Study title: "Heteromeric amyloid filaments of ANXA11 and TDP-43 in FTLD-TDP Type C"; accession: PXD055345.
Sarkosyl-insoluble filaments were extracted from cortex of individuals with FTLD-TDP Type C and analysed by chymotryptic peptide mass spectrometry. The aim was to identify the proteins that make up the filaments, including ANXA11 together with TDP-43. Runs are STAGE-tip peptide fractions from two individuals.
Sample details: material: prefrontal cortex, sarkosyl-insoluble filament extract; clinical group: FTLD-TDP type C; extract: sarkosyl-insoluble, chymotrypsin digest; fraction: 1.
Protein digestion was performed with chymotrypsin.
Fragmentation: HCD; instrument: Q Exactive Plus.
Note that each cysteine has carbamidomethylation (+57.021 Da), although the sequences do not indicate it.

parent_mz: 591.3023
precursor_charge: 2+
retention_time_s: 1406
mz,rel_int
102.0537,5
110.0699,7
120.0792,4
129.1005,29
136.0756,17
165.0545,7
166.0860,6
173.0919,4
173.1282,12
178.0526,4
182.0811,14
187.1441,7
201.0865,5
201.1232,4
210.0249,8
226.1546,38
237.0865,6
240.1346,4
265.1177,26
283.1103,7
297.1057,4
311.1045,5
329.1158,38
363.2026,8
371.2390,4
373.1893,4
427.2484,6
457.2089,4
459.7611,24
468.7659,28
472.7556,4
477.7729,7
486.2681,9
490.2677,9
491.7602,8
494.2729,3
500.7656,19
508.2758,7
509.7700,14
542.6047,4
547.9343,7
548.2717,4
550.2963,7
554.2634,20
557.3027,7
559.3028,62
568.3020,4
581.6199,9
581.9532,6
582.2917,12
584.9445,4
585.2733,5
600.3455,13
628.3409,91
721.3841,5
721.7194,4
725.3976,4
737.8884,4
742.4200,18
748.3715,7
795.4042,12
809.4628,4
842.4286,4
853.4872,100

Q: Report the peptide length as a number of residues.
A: Its length is 10 residues.

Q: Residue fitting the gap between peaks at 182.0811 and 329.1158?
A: The residue matching the gap of 147.0347 is methionine (M) with oxidation, residue mass 147.0354.

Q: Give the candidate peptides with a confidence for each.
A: TLRDAAPKM(+15.99)Y
How sure: near certain

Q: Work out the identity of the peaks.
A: immonium Y (136.0756), y1 (182.0811), a2 (187.1441), PK internal (226.1546), AAP internal (240.1346), y2-CH4SO (265.1177), y2-H2O (311.1045), y2 (329.1158), b7 2+ (363.2026), b3 (371.2390), PKM(+15.99) internal (373.1893), b8 2+ (427.2484), y3 (457.2089), b4 (486.2681), y4-CH4SO (490.2677), b9-H2O 2+ (491.7602), b9 2+ (500.7656), y4 (554.2634), b5 (557.3027), parent-CH4SO 2+ (559.3028), parent-H2O 2+ (582.2917), a6 (600.3455), b6 (628.3409), b7 (725.3976), b8 (853.4872)

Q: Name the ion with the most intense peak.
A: m/z 853.4872, ion b8, the first 8 residues (TLRDAAPK), charge 1+.

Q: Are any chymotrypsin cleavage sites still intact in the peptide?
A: The peptide has 1, after L2.